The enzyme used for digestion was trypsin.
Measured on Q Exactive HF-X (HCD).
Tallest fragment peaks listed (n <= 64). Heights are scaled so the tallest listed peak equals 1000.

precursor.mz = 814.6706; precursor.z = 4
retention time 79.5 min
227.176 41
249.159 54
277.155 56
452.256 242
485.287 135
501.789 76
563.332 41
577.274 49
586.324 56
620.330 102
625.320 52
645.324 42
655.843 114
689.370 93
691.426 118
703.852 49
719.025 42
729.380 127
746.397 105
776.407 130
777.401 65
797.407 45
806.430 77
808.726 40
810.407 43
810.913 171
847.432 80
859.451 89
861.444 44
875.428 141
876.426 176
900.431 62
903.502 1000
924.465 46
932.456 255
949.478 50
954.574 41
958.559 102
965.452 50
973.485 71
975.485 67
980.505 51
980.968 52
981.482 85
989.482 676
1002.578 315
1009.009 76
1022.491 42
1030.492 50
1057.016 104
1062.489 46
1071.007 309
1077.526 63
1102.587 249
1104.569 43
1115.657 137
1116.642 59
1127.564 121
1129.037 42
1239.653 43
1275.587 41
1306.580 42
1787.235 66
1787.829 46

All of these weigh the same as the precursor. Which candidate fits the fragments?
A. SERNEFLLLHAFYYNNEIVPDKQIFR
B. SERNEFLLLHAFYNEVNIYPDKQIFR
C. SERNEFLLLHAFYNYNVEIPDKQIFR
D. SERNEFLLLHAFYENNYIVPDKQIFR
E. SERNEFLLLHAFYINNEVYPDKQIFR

Selected: D, SERNEFLLLHAFYENNYIVPDKQIFR.

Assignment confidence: near certain
Peak labels: y4 (563.332), y5 (691.426), y7 (903.502), y7++ (452.256), y8 (1002.578), y8++ (501.789), y9 (1115.657), y15++ (973.485), y16++ (1009.009), y17++ (1077.526), b7 (876.426), b9 (1102.587), b10 (1239.653), b10++ (620.330), b11++ (655.843), b12++ (729.380), b13++ (810.913), b14++ (875.428), b15++ (932.456), b16++ (989.482), b17++ (1071.007), b18++ (1127.564), b16-NH3++ (980.968), b17-NH3++ (1062.489), p-NH3++++ (810.407), internal LL (227.176), internal YI-CO (249.159), internal YI (277.155)